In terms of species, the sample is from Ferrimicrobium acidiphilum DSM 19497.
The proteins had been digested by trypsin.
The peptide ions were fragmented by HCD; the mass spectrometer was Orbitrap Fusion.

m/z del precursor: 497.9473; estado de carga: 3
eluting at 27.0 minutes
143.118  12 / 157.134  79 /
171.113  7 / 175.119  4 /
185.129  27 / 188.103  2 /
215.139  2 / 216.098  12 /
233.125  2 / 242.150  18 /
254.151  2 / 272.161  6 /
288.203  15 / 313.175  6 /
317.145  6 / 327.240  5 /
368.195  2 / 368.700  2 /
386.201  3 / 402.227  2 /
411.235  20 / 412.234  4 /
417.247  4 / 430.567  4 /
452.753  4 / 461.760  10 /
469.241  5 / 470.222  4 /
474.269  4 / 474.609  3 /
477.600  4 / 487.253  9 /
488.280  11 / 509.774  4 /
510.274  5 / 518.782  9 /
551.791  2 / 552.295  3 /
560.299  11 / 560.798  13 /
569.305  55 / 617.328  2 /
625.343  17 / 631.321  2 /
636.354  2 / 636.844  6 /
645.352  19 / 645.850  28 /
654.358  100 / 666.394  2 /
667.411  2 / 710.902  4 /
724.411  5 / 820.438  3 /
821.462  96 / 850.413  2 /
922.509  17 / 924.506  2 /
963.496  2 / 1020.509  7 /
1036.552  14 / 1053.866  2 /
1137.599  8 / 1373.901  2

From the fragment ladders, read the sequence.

The precursor sits at m/z 497.9473 with charge 3+, so the neutral mass is 1490.820 Da.

Beginning at water plus a proton (19.018), read the y ions from the C-terminus:
y1 175.119: +156.101 = R
y2 288.203: +113.084 = L/I
y3 417.247: +129.044 = E
y4 488.280: +71.033 = A
y5 625.343: +137.063 = H
y6 724.411: +99.068 = V
y7 821.462: +97.051 = P
y8 922.509: +101.047 = T
y9 1036.552: +114.043 = N
y10 1137.599: +101.047 = T
Whole peptide (MH+) minus the last y ion: 354.23 = unidentified residues

From a start of one proton (1.007), the b ions read from the N-terminal end:
b2 185.129: +184.122 = tentatively A + L/I, order unknown
b3 242.150: +57.021 = G

Given the precursor mass, the b ion at 242.150 and the y ion at 1137.599 break bonds that are 113.09 apart: L/I

Sequence with mass gaps: {184.122}GLTNTPVHAELR. Any L could be I.

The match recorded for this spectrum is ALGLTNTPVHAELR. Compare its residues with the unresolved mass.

184.122: AL, 184.121 by calculation
The whole peptide comes to 1490.821 Da, against 1490.820 measured.

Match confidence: 99%
Identified fragments: 143.12 internal-LG-28, 157.13 a_2, 171.11 internal-LG, 175.12 y_1, 185.13 b_2, 188.10 internal-TN-28, 215.14 internal-LT, 216.10 internal-TN, 242.15 b_3, 254.15 internal-GLT-18, 272.16 internal-GLT, 288.20 y_2, 313.18 y_5^2+, 317.15 internal-TNT, 386.20 internal-GLTN, 402.23 y_7-18^2+, 411.24 y_7^2+, 417.25 y_3, 452.75 y_8-18^2+, 461.76 y_8^2+, 474.27 y_13^3+, 488.28 y_4, 509.77 y_9-18^2+, 510.27 y_9-18^2+ 13C, 518.78 y_9^2+, 560.30 y_10-18^2+, 560.80 y_10-18^2+ 13C, 569.31 y_10^2+, 617.33 y_11-17^2+, 625.34 y_5, 645.35 y_12-18^2+, 645.85 y_12-17^2+, 654.36 y_12^2+, 710.90 y_13^2+, 724.41 y_6, 821.46 y_7, 922.51 y_8, 1036.55 y_9, 1137.60 y_10